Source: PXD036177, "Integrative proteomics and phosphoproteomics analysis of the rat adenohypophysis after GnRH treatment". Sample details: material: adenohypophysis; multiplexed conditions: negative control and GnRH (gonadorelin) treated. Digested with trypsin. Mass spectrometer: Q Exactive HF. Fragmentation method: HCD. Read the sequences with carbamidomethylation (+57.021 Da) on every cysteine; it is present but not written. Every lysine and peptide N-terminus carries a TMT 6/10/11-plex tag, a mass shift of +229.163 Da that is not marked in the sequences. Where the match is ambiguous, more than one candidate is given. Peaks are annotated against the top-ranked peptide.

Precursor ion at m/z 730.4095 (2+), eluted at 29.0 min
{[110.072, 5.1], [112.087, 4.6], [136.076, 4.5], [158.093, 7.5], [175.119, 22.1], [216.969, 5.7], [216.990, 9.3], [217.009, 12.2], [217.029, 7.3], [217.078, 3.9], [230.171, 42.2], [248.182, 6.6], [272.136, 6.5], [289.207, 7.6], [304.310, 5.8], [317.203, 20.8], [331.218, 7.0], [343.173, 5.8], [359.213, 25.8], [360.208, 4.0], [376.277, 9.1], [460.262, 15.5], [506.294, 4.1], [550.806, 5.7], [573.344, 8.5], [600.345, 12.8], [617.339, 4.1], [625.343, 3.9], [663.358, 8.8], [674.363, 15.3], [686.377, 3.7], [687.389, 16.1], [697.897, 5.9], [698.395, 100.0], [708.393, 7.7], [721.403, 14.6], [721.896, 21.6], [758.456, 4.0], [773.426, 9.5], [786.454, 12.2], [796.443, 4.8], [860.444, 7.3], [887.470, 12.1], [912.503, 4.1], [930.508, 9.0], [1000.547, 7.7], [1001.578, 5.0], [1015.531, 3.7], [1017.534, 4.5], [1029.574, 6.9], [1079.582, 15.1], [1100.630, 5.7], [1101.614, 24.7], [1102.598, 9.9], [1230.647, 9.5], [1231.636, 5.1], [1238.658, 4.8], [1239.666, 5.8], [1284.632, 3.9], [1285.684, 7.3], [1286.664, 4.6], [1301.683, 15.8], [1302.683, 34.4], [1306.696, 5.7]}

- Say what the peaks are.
  imm. R-NH3 = 112.09 | y1-NH3 = 158.09 | y1 = 175.12 | intact tag = 230.17 | y3-NH3 = 272.14 | a1 = 331.22 | y4-NH3 = 343.17 | b1 = 359.21 | b2 = 460.26 | b3 = 573.34 | y7 = 617.34 | y8 = 674.36 | b4 = 687.39 | prec-H2O 2+ = 721.40 | prec-NH3 2+ = 721.90 | a5 = 758.46 | y9 = 773.43 | b5 = 786.45 | y10 = 887.47 | b7-H2O = 912.50 | b7 = 930.51 | y11 = 1000.55 | a8 = 1001.58 | b8 = 1029.57 | b9 = 1100.63 | y12 = 1101.61 | b12 = 1285.68

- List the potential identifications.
  ETLNVGSVAAGGR, 0.99

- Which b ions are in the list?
  b1, b2, b3, b4, b5, b7, b8, b9 and b12.

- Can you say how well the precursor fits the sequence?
  Taking 730.4069 as the calculated m/z, the error equals +3.5 ppm.